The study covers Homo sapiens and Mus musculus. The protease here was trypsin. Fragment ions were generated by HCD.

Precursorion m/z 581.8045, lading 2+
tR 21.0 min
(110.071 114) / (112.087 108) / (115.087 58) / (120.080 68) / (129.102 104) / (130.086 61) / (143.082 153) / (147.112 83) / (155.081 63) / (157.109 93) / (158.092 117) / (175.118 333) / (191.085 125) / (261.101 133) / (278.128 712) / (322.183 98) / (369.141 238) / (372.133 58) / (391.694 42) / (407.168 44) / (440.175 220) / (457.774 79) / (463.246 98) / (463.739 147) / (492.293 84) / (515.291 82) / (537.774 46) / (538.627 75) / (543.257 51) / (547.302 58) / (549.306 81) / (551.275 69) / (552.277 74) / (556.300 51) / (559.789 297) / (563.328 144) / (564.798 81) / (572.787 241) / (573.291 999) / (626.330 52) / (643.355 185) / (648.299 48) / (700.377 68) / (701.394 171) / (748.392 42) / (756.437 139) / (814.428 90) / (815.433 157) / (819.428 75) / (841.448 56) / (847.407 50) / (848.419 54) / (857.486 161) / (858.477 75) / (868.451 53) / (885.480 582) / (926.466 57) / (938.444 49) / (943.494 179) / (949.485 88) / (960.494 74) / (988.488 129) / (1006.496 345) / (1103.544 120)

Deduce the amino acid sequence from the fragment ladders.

Converting the precursor at m/z 581.8045 (2+) to neutral mass gives 1161.594 Da.

Start at 19.018 (water plus a proton) and follow the y series from the C-terminus:
y1 175.118: +156.100 = R
y2 278.128: +103.010 = C
y3 407.168: +129.040 = E
y? 848.419: +441.251 = a stretch of undetermined residues
y? 949.485: +101.066 = T
y? 1006.496: +57.011 = G
MH+ - last y ion: 156.11 = R

b ladder (N-terminus first), start = proton (1.007):
b? 515.291: +514.284 = a stretch of undetermined residues
b? 643.355: +128.064 = Q
b? 756.437: +113.082 = L/I
b? 885.480: +129.043 = E
b? 988.488: +103.008 = C
The whole peptide (MH+ - H2O) lies 156.10 above the last b ion, matching R

Between the cleavages of b 515.291 and y 848.419, by the precursor mass: 200.10 = tentatively L/I + S, or T + V, order unknown

These singly charged ions give only part of the sequence: RGT[200.10]QLECR. I and L are not distinguished.

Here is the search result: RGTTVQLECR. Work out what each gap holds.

TV accounts for the 200.10 gap (calc. 200.116).
Its calculated mass is 1161.592 Da, and the precursor gives 1161.594.

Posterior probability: 99%
Interpreted peaks: 175.118 = y1; 278.128 = y2; 407.168 = y3; 848.419 = y7; 949.485 = y8; 1006.496 = y9; 515.291 = b5; 643.355 = b6; 322.183 = b6 2+; 756.437 = b7; 885.480 = b8; 988.488 = b9; 157.109 = y1-H2O; 158.092 = y1-NH3; 261.101 = y2-NH3; 626.330 = b6-NH3; 868.451 = b8-NH3; 857.486 = a8; 960.494 = a9; 572.787 = precursor-H2O 2+; 573.291 = precursor-NH3 2+; 112.087 = R-NH3 immonium